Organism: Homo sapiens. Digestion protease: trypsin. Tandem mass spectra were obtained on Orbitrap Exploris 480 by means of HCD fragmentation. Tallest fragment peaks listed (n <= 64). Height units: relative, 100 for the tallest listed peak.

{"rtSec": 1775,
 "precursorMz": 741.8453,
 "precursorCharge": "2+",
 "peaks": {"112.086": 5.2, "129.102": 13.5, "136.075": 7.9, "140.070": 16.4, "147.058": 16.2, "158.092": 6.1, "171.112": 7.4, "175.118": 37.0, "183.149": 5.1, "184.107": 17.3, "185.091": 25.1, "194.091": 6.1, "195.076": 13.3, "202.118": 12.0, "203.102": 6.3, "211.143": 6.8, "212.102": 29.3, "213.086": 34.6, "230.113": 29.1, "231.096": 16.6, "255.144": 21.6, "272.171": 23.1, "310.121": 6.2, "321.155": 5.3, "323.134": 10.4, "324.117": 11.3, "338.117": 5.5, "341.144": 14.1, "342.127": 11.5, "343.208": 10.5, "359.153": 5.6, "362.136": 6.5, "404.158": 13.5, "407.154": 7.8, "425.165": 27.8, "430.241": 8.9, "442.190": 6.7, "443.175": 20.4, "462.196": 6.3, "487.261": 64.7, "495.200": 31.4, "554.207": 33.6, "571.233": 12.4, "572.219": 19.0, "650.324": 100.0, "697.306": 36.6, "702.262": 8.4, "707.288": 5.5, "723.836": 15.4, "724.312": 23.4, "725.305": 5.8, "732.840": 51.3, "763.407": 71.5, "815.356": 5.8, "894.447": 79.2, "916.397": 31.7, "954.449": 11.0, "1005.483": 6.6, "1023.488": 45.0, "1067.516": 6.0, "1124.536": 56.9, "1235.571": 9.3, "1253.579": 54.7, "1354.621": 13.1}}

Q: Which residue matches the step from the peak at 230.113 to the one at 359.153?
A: The match is glutamate (E): gap 129.040, residue mass 129.043.

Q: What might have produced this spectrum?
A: QTETEMLYGSAPR
Estimated confidence: 0.99
Other candidates: none

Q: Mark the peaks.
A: immonium R-NH3 (112.086); immonium Y (136.075); y1-NH3 (158.092); y1 (175.118); a2 (202.118); int TE-CO (203.102); b2-H2O (212.102); b2-NH3 (213.086); b2 (230.113); int TE (231.096); y2-NH3 (255.144); y2 (272.171); b3-H2O (341.144); b3-NH3 (342.127); y3 (343.208); b3 (359.153); int TEM (362.136); y4 (430.241); b4-H2O (442.190); b4-NH3 (443.175); y5 (487.261); b5-H2O (571.233); b5-NH3 (572.219); y6 (650.324); precursor-H2O^2 (732.840); y7 (763.407); b7-H2O (815.356); y8 (894.447); y9-H2O (1005.483); y9 (1023.488); y10 (1124.536); y11-H2O (1235.571); y11 (1253.579); y12 (1354.621)

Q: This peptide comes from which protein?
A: Protein regulator of cytokinesis 1 (PRC1, O43663), residues 457 to 469.

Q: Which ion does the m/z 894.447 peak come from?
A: It is y8 at m/z 894.447: the last 8 residues (MLYGSAPR), charge 1+.